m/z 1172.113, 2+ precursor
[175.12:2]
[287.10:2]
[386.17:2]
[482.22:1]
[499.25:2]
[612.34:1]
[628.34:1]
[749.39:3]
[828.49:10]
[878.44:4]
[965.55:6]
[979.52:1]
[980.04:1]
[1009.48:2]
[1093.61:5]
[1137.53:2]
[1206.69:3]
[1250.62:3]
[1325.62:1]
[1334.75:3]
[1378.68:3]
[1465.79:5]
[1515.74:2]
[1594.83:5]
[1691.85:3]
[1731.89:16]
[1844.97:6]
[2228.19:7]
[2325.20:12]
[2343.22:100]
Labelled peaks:
175.12 y1
828.49 y8
965.55 y9
1093.61 y10
1206.69 y11
1334.75 y12
1465.79 y13
1594.83 y14
1731.89 y15
1844.97 y16
2228.19 y20
287.10 b3
386.17 b4
499.25 b5
612.34 b6
749.39 b7
878.44 b8
1009.48 b9
1137.53 b10
1250.62 b11
1378.68 b12
1515.74 b13
482.22 b5-NH3
2343.22 precursor
Peptide call: DGNVLLHEMQIQHPTASLIAR
Match probability: 99%
Close rivals: none
Formula: C101H167N31O31S; Calculated monoisotopic mass: 2342.2165 Da; Protein: Uncharacterized protein (NEMVEDRAFT_v1g160314, A7RLY5); Position in protein: 59-79; Protein's organism: Nematostella vectensis; Precursor neutral mass: 2342.211 Da

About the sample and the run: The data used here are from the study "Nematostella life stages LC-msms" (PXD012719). Organism(s): Nematostella vectensis. The enzyme used for digestion was trypsin. Tandem mass spectra were obtained on Q Exactive. Multiply charged fragments may be listed at their singly charged m/z, since the data were charge-deconvoluted.